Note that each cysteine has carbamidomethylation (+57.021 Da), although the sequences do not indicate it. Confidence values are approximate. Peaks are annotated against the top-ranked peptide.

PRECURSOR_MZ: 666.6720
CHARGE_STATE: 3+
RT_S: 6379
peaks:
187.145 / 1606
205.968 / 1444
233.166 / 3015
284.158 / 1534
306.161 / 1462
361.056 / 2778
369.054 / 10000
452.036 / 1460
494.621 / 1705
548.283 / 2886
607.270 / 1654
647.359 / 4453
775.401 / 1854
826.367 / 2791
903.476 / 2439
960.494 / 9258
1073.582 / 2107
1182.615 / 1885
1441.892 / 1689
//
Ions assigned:
y2+ +MR	306.161
y4+ +LE	548.283
y5+ +V	647.359
y8+ +GAQ	903.476
y9+ +G	960.494
y10+ +I	1073.582
b7+	826.367
a2+	233.166
First choice: FLYGESEVIGGAQVLEMR (strong)
Modified residues: none
Molecular formula: C89H140N22O28S
Monoisotopic mass: 1996.9928 Da
Mass error: +0.7 ppm
Share of listed intensity explained: 51%
Cleavages seen: 7 of 17
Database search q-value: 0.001

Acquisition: Organisms in this study: Ramazzottius varieornatus and Hypsibius exemplaris. Sample conditions: material: storage cells; treatment: starved 48 h. The digestion used trypsin. Run on Orbitrap Exploris 480, fragmented with HCD.